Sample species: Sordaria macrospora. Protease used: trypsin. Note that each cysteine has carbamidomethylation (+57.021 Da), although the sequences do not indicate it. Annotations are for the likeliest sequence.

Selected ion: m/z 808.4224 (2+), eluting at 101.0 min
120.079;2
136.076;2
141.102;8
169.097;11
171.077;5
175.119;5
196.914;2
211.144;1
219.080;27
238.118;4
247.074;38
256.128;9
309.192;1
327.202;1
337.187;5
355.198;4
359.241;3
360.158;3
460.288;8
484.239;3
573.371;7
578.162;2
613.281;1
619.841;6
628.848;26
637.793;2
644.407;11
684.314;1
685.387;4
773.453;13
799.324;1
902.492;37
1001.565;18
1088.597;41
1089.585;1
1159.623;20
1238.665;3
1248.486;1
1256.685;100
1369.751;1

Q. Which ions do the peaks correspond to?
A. 175.119 [y(1) +R], 359.241 [y(3) +AL], 460.288 [y(4) +T], 573.371 [y(5) +L], 644.407 [y(6) +A], 773.453 [y(7) +E], 902.492 [y(8) +E], 1001.565 [y(9) +V], 1088.597 [y(10) +S], 1159.623 [y(11) +A], 1256.685 [y(12) +P], 628.848 [y(12) 2+], 1369.751 [y(13) +L], 685.387 [y(13) 2+], 247.074 [b(2) +DM], 360.158 [b(3) +L], 1238.665 [y(12)-H2O], 619.841 [y(12)-H2O 2+], 219.080 [a(2)], 141.102 [internal PA-CO], 169.097 [internal PA], 211.144 [internal LP], 238.118 [internal PAS-H2O], 256.128 [internal PAS], 355.198 [internal PASV], 484.239 [internal PASVE], 613.281 [internal PASVEE]

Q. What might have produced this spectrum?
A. DMLPASVEEALTALR (prob. 0.99)

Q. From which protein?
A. Glutamine synthetase (SMACR_07837, A0A8S8ZSJ5), residues 842 to 856.

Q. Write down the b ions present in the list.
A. b2 and b3.

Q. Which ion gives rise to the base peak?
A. What appears at m/z 1256.685 is y(12), namely the last 12 residues (PASVEEALTALR), charge 1+.